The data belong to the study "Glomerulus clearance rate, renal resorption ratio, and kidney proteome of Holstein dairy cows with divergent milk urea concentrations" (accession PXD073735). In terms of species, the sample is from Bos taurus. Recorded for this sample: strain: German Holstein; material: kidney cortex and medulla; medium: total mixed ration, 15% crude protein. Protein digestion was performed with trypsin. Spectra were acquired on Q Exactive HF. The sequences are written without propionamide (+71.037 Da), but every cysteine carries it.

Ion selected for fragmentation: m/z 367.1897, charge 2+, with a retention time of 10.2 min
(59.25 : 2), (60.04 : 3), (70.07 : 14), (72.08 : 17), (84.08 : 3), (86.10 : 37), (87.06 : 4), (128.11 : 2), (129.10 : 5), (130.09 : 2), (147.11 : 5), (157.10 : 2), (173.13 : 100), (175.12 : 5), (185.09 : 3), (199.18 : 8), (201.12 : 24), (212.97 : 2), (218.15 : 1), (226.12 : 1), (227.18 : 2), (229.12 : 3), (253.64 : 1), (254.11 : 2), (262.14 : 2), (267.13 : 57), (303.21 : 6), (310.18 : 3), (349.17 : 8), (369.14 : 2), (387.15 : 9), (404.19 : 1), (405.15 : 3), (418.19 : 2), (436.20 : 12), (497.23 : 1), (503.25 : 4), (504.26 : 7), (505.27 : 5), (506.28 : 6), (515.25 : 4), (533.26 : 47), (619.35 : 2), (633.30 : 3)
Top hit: SLPSSDK
How sure: near certain, 98%
Modifications: none
Elemental formula: C30H52N8O13
Theoretical neutral mass: 732.3654 Da
Error: -0.7 ppm
Explained intensity: 78%
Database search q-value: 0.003
From protein: Electrogenic sodium bicarbonate cotransporter 1 (SLC4A4, Q9GL77)
Neutral mass: 732.365 Da
Order not shown by the fragments: S1-L2
Peak annotations:
60.04  a1
70.07  P immonium
84.08  K-NH3 immonium
86.10  L/I immonium
129.10  y1-H2O
130.09  y1-NH3
147.11  y1
157.10  int. PS-CO
173.13  a2
185.09  int. PS
201.12  b2
262.14  y2
267.13  y5++
349.17  y3
387.15  int. PSSD
418.19  y4-H2O
436.20  y4
515.25  y5-H2O
533.26  y5